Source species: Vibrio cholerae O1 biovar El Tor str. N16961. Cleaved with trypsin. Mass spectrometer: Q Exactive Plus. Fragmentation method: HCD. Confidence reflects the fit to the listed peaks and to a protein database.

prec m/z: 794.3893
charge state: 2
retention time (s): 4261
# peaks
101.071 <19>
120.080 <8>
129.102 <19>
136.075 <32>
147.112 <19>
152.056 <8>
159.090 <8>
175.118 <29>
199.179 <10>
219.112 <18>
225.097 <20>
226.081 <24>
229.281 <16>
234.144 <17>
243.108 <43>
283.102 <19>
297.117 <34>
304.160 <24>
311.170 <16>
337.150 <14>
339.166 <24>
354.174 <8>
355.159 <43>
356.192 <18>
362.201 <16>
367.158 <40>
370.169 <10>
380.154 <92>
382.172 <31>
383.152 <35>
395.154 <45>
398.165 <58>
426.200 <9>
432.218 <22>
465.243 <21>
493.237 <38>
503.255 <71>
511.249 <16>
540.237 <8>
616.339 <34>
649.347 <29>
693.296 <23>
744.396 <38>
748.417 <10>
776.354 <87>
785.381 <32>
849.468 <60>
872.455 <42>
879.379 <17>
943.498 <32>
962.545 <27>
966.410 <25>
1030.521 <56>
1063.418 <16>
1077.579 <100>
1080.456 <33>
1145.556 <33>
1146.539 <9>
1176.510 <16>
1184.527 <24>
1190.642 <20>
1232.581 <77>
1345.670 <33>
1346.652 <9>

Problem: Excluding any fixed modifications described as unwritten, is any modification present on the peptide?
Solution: No, none to report.

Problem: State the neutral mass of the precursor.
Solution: 1586.764 Da, obtained as 2 × (m/z − 1.00728).

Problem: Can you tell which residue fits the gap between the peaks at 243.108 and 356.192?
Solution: Observed difference: 113.084. Matching residue: leucine or isoleucine (L/I). Residue mass: 113.084.

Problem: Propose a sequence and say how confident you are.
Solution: QNLSDSAQQIAQER
Confidence in the match: 0.99

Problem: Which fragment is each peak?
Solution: {"a1": 101.071, "y1": 175.118, "b2-H2O": 225.097, "b2-NH3": 226.081, "b2": 243.108, "y2": 304.160, "b3-NH3": 339.166, "b3": 356.192, "b4-NH3": 426.200, "y3": 432.218, "y4": 503.255, "b5-H2O": 540.237, "y5": 616.339, "y6": 744.396, "prec-H2O++": 785.381, "y7": 872.455, "y8": 943.498, "y9": 1030.521, "y10": 1145.556, "y11": 1232.581, "y12": 1345.670}